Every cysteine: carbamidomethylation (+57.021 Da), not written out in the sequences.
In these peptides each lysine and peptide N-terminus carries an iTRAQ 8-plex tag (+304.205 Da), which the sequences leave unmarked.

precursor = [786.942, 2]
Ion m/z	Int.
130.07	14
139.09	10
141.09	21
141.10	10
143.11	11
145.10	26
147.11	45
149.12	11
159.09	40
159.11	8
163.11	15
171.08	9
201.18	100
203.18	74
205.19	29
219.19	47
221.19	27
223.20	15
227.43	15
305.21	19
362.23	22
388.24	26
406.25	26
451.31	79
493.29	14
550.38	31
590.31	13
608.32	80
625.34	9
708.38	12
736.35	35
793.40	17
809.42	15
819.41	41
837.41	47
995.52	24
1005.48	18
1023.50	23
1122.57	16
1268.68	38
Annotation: {"451.31": "y1 +K", "550.38": "y2 +V", "406.25": "b1 +T", "493.29": "b2 +S", "608.32": "b3 +D", "837.41": "b5 +QT", "1023.50": "b6 +W", "1122.57": "b7 +V", "590.31": "b3-H2O", "819.41": "b5-H2O", "1005.48": "b6-H2O", "809.42": "a5", "159.09": "imm. W", "305.21": "whole tag"}
Putative peptide: TSDQTWVK, very high, 98%
Calculated mass: 1571.8769 Da | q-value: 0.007 | Observed mass: 1571.869 Da | Residues the ladder does not order: Q4-T5

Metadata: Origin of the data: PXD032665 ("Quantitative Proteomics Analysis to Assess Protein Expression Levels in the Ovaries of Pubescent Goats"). The sample originates from Capra hircus. Digest: trypsin. Instrument | Q Exactive HF.